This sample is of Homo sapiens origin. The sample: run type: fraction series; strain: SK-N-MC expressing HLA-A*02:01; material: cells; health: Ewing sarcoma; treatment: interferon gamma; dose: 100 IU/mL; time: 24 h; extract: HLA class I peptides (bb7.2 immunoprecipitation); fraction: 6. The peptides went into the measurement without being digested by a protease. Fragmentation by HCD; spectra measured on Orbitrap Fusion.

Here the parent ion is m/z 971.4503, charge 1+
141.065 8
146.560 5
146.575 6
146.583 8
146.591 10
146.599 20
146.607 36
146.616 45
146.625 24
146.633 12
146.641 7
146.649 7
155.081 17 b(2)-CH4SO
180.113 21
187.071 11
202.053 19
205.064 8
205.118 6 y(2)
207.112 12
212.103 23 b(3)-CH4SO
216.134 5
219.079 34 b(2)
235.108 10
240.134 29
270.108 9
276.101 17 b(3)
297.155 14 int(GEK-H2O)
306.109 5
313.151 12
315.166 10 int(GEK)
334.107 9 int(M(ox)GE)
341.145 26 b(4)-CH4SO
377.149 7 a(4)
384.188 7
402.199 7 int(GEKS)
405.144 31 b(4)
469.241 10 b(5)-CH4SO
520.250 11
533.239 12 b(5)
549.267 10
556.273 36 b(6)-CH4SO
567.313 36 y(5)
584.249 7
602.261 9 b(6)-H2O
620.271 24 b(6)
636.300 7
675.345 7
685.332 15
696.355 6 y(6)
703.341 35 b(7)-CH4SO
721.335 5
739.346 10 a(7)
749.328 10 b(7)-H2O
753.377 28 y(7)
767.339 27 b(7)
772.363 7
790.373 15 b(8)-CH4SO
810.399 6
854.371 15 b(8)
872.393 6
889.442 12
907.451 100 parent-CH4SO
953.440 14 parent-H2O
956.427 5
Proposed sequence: AM(ox)GEKSFSV
Probability: 99%
Modified residues: oxidation on M2
Error: +0.0 ppm
Intensity explained: 58%
Bond coverage: 7 of 8
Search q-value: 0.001
Protein: Protein GPR107 (GPR107, Q5VW38)
Species: Homo sapiens
Order not shown by the fragments: A1-M2